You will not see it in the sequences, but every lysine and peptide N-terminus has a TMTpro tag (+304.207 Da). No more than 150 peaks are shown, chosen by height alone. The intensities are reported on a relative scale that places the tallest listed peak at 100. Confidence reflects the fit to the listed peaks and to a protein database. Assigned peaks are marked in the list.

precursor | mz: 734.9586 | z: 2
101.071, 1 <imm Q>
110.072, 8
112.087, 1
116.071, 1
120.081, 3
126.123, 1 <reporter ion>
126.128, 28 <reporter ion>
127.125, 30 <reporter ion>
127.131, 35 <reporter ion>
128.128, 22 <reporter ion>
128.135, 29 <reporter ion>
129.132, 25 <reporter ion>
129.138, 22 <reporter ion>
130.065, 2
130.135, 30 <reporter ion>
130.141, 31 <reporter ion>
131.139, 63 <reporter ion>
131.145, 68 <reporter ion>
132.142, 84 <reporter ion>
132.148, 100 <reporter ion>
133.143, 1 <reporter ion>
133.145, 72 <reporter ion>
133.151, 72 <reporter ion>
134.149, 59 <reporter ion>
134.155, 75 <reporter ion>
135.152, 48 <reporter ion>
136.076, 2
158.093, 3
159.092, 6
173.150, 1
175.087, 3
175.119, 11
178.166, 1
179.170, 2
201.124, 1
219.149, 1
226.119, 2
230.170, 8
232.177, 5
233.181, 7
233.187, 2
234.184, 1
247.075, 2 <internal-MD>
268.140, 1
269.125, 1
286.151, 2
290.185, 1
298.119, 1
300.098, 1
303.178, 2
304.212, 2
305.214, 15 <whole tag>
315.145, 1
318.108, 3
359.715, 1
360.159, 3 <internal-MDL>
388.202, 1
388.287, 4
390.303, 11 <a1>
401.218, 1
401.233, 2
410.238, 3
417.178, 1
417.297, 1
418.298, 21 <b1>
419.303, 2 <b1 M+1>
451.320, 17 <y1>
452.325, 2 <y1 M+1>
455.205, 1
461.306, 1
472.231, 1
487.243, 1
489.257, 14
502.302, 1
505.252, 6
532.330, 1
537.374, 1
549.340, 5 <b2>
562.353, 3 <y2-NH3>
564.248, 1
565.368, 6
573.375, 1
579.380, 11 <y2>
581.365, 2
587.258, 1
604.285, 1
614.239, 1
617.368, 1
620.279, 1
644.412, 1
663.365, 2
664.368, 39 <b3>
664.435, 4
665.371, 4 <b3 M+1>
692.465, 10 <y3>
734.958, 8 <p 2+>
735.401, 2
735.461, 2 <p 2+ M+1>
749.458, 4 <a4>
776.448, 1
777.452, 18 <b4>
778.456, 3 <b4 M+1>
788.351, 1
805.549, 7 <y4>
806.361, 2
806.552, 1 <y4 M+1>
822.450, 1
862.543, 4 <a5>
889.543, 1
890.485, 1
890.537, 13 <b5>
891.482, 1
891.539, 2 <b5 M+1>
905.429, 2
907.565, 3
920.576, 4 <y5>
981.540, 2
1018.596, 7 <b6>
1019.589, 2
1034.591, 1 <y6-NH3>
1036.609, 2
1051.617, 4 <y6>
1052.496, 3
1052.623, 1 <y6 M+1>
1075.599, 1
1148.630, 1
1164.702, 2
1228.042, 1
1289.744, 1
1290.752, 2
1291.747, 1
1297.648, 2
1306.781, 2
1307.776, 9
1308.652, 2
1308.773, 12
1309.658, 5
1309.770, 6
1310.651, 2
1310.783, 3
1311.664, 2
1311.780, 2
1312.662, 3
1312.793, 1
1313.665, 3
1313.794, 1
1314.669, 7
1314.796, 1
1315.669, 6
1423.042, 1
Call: LMDLLQK
Posterior probability: 0.99
PTMs: only the fixed ones | Mass error: +3.1 ppm | Intensity explained: 83% | Cleavages seen: 6 of 6 | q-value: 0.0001 | Protein: Probable ATP-dependent RNA helicase DDX41 (Ddx41, Q91VN6) | Residues: 324-330 | Order not fixed by the main ion series: none

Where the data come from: The sample comes from Mus musculus. Liver fractions run on short gels, in-gel trypsin digestion, TMT 18-plex labelling, pooled, basic pH reverse-phase offline fractionation, nano C18 acidic LC-MS/MS (90 min) in data-dependent HCD mode. Experimental condition: run type: fraction series; material: liver; fraction: 15. The digest was prepared with trypsin. Instrument: Orbitrap Exploris 480; fragmentation: HCD.